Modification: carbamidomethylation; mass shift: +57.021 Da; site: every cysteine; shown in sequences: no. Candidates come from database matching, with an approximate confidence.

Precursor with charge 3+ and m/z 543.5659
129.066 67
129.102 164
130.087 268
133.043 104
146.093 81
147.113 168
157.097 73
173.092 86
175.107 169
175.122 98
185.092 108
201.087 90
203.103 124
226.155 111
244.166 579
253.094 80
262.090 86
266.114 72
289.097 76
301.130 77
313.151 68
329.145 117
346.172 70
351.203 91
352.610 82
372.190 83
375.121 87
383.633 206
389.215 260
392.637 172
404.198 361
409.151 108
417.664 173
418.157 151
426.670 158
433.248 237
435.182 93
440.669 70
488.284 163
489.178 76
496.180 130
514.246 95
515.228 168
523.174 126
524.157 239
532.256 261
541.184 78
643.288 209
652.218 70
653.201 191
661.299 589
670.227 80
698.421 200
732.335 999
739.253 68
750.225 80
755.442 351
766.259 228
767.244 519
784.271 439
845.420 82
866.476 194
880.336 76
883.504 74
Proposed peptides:
1. QCHDENIAEQCPK [99%]
Modified residues: only the fixed ones | Elemental formula: C64H101N21O25S2 | Calculated mass: 1627.6719 Da | Backbone bonds with an ion: 10 of 12 | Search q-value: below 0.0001 | Residues whose order the peaks leave open: Q1-C2, H3-D4
Peaks accounted for:
129.066 67 none
129.102 164 y1-H2O
130.087 268 y1-NH3
133.043 104 imm. C(cam)
146.093 81 none
147.113 168 y1
157.097 73 none
173.092 86 int AE-CO
175.107 169 none
175.122 98 none
185.092 108 none
201.087 90 int AE
203.103 124 none
226.155 111 y2-H2O
244.166 579 y2
253.094 80 int HD
262.090 86 b4-H2O++
266.114 72 none
289.097 76 b2
301.130 77 none
313.151 68 none
329.145 117 int AEQ
346.172 70 none
351.203 91 none
352.610 82 none
372.190 83 none
375.121 87 none
383.633 206 b6-H2O++
389.215 260 none
392.637 172 b6++
404.198 361 y3
409.151 108 none
417.664 173 none
418.157 151 none
426.670 158 none
433.248 237 none
435.182 93 none
440.669 70 b7-NH3++
488.284 163 none
489.178 76 int AEQC
496.180 130 int HDEN
514.246 95 y4-H2O
515.228 168 y4-NH3
523.174 126 b4-H2O
524.157 239 b4-NH3
532.256 261 y4
541.184 78 b4
643.288 209 y5-H2O
652.218 70 b5-H2O
653.201 191 b5-NH3
661.299 589 y5
670.227 80 b5
698.421 200 none
732.335 999 y6
739.253 68 none
750.225 80 none
755.442 351 none
766.259 228 b6-H2O
767.244 519 b6-NH3
784.271 439 b6
845.420 82 y7
866.476 194 none
880.336 76 none
883.504 74 none

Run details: Digestion: trypsin. Fragment ions were generated by HCD.